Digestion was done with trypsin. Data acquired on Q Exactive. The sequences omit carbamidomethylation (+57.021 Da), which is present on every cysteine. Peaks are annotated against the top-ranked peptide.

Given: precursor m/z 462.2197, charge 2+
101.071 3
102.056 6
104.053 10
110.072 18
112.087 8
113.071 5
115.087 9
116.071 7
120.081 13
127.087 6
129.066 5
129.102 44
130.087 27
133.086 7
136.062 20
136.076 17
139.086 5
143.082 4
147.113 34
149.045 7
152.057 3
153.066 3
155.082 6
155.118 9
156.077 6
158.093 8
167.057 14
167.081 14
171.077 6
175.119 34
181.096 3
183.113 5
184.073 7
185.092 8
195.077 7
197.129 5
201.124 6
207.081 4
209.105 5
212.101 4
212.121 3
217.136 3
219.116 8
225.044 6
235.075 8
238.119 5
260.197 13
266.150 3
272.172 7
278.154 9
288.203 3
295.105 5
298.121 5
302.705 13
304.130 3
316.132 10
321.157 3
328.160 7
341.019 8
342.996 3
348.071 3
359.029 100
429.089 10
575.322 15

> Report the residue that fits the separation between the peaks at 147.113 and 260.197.
Delta = 113.084; match: leucine or isoleucine (L/I) (residue mass 113.084).

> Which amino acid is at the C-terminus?
Lysine, written K.

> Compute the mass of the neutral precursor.
Take the m/z, subtract 1.00728, multiply what remains by 2, and you get 922.425 Da.

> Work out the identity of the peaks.
104.053	imm. M
129.102	y1-H2O
130.087	y1-NH3
147.113	y1
171.077	b2-CH4SO
207.081	a2
235.075	b2
260.197	y2
575.322	y5

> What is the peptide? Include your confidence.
{"M[Oxidation]SNPSMIK": "99%"}

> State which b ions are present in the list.
b2.

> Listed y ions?
y1, y2 and y5.

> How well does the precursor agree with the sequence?
The m/z should be 462.2199 in theory, so the error is -0.4 ppm.